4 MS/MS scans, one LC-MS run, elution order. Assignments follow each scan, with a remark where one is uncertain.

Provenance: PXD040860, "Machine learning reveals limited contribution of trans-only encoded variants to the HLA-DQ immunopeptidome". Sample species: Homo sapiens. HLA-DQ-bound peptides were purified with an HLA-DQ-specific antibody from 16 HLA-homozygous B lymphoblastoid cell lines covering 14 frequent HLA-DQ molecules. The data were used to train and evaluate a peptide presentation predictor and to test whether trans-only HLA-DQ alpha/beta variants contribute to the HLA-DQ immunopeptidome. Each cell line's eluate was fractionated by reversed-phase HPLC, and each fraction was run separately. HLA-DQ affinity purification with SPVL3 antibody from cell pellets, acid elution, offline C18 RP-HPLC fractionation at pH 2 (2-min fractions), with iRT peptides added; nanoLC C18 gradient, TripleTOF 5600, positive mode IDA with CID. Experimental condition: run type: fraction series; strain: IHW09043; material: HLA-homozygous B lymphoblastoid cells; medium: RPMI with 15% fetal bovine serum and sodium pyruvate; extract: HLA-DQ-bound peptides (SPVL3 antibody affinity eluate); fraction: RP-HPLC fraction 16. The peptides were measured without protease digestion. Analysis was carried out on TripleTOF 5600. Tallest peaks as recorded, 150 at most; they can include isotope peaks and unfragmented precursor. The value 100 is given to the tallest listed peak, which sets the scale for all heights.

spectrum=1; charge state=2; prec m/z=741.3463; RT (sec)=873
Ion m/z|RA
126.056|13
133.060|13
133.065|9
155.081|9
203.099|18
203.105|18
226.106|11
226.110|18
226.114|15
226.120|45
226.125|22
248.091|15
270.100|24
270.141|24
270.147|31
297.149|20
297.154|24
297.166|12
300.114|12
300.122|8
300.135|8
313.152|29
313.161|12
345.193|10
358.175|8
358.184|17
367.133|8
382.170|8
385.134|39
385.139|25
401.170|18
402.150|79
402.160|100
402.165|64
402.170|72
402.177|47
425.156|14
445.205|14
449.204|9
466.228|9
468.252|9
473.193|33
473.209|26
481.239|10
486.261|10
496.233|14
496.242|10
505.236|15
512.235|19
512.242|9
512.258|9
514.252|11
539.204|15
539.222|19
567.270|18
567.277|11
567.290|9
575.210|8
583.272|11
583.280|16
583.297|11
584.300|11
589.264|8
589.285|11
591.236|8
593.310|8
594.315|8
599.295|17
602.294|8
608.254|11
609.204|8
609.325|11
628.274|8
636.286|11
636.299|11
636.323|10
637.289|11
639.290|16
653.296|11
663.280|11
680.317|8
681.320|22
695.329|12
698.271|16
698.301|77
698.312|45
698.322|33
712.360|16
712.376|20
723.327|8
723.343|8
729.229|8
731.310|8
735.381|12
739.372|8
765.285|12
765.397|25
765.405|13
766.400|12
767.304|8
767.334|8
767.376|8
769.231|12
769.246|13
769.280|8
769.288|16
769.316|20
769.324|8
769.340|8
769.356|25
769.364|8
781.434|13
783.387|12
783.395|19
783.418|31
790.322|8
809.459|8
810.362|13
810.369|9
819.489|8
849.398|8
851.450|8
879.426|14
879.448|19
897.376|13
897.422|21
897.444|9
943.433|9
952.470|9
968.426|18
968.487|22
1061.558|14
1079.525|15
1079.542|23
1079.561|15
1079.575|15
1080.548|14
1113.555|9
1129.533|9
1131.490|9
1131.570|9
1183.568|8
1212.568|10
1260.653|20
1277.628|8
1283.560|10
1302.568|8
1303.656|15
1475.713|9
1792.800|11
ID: TPDSIASSSSAAHPPG, probability 90%
Mods: none | Elemental formula: C61H96N18O25 | Mass error: -0.9 ppm | Matched intensity: 9% | Stretches of unproven order: T1-P2, D3-S4, S10-H13, P14-G16
Marked peaks: y2-H2O = 155.081, y3 = 270.147, b4 = 401.170, y10 2+ = 449.204, a5 = 486.261, b5-H2O = 496.242, b5 = 514.252, b6-H2O = 567.277, y7 = 636.299, y8 = 723.343, y9 = 810.362, y10-H2O = 879.426, y10 = 897.422, y11 = 968.426, b13 = 1212.568, y14 = 1283.560

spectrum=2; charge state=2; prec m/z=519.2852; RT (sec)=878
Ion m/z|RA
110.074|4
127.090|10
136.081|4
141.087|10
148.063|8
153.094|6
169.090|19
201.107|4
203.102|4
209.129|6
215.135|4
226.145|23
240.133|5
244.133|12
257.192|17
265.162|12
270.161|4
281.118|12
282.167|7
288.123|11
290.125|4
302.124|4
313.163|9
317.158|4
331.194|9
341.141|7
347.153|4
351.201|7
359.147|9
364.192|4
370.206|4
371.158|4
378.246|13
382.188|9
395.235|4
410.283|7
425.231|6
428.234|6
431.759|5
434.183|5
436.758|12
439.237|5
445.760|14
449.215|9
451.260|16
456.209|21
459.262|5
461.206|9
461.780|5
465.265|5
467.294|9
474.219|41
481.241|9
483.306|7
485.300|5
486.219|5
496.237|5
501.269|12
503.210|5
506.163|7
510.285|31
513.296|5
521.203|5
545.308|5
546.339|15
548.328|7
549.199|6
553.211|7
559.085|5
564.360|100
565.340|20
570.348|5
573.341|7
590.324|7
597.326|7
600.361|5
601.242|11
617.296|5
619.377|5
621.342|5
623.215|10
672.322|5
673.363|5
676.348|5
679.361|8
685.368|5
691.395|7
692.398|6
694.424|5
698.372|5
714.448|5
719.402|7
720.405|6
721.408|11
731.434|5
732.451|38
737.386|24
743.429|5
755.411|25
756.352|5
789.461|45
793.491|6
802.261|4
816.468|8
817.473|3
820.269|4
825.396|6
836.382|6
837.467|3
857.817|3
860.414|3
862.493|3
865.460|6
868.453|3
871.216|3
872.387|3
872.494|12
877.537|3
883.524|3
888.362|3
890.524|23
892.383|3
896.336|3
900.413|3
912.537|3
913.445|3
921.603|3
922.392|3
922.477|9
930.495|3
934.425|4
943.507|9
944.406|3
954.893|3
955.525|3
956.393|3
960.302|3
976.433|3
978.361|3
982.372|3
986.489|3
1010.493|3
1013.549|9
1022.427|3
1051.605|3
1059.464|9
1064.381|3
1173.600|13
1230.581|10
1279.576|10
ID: not identified

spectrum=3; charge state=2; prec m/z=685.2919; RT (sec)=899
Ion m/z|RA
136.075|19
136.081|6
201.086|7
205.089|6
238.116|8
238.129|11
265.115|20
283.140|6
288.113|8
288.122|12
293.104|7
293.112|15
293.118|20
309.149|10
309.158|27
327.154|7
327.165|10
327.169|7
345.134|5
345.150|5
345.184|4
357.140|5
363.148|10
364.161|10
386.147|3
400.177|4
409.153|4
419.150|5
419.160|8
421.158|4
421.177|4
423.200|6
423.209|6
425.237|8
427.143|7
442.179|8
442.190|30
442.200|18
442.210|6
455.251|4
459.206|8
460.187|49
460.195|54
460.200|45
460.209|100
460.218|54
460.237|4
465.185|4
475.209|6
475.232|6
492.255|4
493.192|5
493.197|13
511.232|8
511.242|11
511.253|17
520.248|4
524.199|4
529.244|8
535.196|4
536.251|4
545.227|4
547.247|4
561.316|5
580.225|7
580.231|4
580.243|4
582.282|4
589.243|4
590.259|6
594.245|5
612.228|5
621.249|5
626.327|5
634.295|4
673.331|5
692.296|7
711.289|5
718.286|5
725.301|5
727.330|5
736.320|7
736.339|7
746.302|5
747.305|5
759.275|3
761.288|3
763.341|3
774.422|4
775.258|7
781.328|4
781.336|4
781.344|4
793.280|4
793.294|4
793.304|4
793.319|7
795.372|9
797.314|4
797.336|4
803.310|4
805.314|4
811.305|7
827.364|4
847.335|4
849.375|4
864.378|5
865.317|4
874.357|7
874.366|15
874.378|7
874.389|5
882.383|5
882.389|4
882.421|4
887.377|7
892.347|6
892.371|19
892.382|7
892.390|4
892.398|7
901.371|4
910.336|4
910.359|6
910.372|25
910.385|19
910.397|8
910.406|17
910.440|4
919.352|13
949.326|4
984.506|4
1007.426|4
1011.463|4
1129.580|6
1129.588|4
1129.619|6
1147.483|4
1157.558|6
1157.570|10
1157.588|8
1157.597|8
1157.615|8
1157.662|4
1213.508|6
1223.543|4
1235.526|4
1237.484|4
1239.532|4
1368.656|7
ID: YEAESSSGVPGTAD, probability 98%
Mods: none | Elemental formula: C56H84N14O26 | Mass error: +0.8 ppm | Matched intensity: 20% | Stretches of unproven order: Y1-E2, S6-G8, G11-T12, A13-D14
Marked peaks: Imm-Y = 136.075, y2 = 205.089, a2 = 265.115, y3-H2O = 288.122, b2 = 293.112, int PGTA = 327.165, y4-H2O = 345.134, y4 = 363.148, b3 = 364.161, y5-H2O = 442.190, y5 = 460.200, b4 = 493.192, b5 = 580.225, b8-H2O = 793.319, b8 = 811.305, a9 = 882.383, b9-H2O = 892.371, b9 = 910.385, b10 = 1007.426, b12-H2O = 1147.483

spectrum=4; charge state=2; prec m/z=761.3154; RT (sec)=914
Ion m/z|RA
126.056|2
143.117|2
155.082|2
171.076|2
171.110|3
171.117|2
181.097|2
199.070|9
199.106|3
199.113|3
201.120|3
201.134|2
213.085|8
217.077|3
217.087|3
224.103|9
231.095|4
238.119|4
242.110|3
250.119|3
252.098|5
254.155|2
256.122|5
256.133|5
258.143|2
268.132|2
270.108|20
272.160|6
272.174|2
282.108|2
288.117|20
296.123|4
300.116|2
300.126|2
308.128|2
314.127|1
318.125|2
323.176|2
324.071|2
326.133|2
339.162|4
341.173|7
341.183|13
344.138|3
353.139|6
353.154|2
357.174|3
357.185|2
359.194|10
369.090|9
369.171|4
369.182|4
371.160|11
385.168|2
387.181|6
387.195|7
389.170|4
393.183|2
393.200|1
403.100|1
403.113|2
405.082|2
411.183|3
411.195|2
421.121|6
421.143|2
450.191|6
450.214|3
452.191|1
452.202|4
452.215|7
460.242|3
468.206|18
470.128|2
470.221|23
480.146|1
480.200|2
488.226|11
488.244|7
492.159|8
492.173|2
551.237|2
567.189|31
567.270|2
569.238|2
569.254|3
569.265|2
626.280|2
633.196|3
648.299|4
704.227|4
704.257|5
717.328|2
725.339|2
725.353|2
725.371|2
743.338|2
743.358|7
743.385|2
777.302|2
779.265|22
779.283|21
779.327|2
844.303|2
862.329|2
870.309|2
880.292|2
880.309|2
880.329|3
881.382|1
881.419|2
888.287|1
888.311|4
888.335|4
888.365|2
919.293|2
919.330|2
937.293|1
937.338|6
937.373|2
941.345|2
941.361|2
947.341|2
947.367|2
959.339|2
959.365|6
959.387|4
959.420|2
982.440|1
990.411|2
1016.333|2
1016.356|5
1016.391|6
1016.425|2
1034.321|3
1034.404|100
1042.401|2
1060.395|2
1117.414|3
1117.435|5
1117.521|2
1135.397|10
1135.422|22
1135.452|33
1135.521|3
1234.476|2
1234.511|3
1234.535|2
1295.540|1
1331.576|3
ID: no confident match